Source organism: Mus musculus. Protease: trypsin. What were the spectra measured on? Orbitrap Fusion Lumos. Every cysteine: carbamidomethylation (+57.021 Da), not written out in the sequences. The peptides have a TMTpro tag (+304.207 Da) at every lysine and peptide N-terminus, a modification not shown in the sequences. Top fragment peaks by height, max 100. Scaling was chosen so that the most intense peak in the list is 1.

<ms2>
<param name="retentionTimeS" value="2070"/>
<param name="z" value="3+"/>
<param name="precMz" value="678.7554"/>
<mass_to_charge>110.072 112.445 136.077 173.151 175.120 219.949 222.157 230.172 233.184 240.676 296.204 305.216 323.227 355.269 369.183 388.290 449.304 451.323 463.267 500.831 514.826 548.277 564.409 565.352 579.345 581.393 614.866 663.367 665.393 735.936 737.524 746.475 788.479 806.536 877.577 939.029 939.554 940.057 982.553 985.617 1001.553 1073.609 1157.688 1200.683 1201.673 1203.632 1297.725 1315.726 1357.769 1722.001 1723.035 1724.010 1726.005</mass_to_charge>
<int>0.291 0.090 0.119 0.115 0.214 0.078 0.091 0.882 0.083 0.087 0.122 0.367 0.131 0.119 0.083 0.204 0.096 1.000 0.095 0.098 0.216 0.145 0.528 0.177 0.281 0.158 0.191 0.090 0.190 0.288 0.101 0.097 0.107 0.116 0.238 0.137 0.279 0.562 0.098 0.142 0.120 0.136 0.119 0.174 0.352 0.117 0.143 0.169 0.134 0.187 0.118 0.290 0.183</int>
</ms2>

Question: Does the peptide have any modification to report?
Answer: No.

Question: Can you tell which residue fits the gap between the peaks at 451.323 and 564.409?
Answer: The gap equals 113.086 and corresponds to leucine or isoleucine (L/I), which has a residue mass of 113.084.

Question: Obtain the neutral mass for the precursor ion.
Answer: Result 2033.244 Da; calc: (m/z − 1.00728) × 3.

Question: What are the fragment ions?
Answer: 451.323 [y1], 564.409 [y2], 305.216 [cleaved tag], 735.936 [b7++], 579.345 [b4++], 877.577 [y5], 514.826 [b3++], 614.866 [b5++], 1297.725 [y8], 1357.769 [b6], 1157.688 [b4], 136.077 [Imm-Y], 806.536 [y4], 737.524 [b1]

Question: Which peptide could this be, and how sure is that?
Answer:
1. KYQEAELLK (confidence 99%)

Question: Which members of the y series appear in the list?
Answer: y1, y2, y4, y5 and y8.